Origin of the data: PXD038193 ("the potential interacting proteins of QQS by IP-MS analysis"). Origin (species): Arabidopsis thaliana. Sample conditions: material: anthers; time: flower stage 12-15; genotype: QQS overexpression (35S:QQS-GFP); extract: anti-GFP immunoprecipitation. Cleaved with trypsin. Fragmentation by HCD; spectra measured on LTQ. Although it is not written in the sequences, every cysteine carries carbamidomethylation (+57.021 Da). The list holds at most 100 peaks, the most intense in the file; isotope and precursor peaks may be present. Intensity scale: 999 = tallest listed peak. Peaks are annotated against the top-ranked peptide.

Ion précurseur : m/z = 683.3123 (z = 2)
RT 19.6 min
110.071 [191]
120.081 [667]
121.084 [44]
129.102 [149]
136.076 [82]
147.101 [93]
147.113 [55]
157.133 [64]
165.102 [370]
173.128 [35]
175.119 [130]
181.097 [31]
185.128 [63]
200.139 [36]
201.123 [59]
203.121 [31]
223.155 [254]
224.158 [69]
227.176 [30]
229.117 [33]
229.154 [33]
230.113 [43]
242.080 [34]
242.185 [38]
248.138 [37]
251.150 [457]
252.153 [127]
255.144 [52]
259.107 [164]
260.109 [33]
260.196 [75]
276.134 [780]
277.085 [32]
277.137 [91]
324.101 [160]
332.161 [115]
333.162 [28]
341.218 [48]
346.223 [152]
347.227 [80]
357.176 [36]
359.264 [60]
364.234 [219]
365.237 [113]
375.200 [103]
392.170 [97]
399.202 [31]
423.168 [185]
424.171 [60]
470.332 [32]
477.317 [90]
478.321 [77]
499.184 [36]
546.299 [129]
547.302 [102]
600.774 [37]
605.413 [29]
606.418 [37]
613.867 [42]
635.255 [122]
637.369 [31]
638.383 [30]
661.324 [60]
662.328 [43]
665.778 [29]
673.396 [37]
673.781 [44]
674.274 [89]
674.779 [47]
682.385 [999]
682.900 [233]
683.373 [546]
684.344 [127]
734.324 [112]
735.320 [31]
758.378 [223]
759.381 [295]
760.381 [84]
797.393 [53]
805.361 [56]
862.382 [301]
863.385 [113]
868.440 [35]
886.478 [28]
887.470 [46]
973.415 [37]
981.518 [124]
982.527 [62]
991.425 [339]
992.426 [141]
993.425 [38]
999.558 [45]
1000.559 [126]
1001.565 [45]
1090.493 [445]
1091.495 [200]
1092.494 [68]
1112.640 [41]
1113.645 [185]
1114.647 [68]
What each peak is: 276.134 (b2+); 120.081 (F immonium); 1090.493 (y10+); 991.425 (y9+); 862.382 (y8+); 1091.495 (y10+ iso1); 259.107 (b2-NH3+); 992.426 (y9+ iso1); 175.119 (y1+); 635.255 (y5+); 863.385 (y8+ iso1); 734.324 (y6+); 375.200 (b3+); 392.170 (y3+); 277.137 (b2+ iso1); 1092.494 (y10+ iso2); 805.361 (y7+); 121.084 (F immonium iso1); 993.425 (y9+ iso2); 248.138 (a2+); 600.774 (y11-H2O++); 973.415 (y9-H2O+); 357.176 (internal QVE); 260.109 (b2-NH3+ iso1)
Call: FQVEGAVNEGCR (confident, 99%)
PTMs: only the fixed ones
Mass error: -3.1 ppm
Intensity explained: 34%
Cleavages seen: 8 of 11
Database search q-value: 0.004
Cleavage: one end was not made by the enzyme